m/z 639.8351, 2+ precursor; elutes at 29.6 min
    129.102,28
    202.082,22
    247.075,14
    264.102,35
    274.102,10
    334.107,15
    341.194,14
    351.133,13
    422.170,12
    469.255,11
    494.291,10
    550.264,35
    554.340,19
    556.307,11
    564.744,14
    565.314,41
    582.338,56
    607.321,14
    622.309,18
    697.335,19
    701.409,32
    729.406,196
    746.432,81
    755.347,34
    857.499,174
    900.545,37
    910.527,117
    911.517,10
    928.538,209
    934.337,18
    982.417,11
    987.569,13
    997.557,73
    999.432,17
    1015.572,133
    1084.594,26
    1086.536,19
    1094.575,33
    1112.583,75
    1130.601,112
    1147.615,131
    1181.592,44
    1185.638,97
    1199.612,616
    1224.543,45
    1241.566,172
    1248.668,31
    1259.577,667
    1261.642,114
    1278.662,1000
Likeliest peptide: SPRQLFKASNM, almost certain
Elemental formula: C55H91N17O16S | Theoretical neutral mass: 1277.6550 Da | Precursor mass error: +0.5 ppm | Intensity explained: 50% | Species: Homo sapiens | Measured neutral mass: 1277.656 Da | Stretches of unproven order: S1-P2
Interpreted peaks:
    129.102,28 [?]
    202.082,22 [?]
    247.075,14 [y2-17]
    264.102,35 [y2]
    274.102,10 [?]
    334.107,15 [y3-17]
    341.194,14 [b3]
    351.133,13 [y3]
    422.170,12 [y4]
    469.255,11 [b4]
    494.291,10 [?]
    550.264,35 [y5]
    554.340,19 [a5]
    556.307,11 [b10-18^2]
    564.744,14 [?]
    565.314,41 [b10^2]
    582.338,56 [b5]
    607.321,14 [?]
    622.309,18 [?]
    697.335,19 [y6]
    701.409,32 [a6]
    729.406,196 [b6]
    746.432,81 [?]
    755.347,34 [?]
    857.499,174 [b7]
    900.545,37 [a8]
    910.527,117 [b8-18]
    911.517,10 [b8-17]
    928.538,209 [b8]
    934.337,18 [?]
    982.417,11 [?]
    987.569,13 [a9]
    997.557,73 [b9-18]
    999.432,17 [?]
    1015.572,133 [b9]
    1084.594,26 [?]
    1086.536,19 [?]
    1094.575,33 [y9]
    1112.583,75 [b10-17]
    1130.601,112 [?]
    1147.615,131 [?]
    1181.592,44 [?]
    1185.638,97 [?]
    1199.612,616 [?]
    1224.543,45 [?]
    1241.566,172 [?]
    1248.668,31 [?]
    1259.577,667 [?]
    1261.642,114 [?]
    1278.662,1000 [parent]

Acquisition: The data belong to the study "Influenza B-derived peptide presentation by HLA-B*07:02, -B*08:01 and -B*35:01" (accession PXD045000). The material is from Homo sapiens. Sample conditions: strain: C1R.B*07:02; material: B-lymphoblastoid cells; genotype: transfected with HLA-B*07:02; treatment: uninfected; extract: HLA class I peptides immunopurified with W6/32 antibody; fraction: pool 5. No digest: the peptides were measured without adding a protease. Instrument: Q Exactive.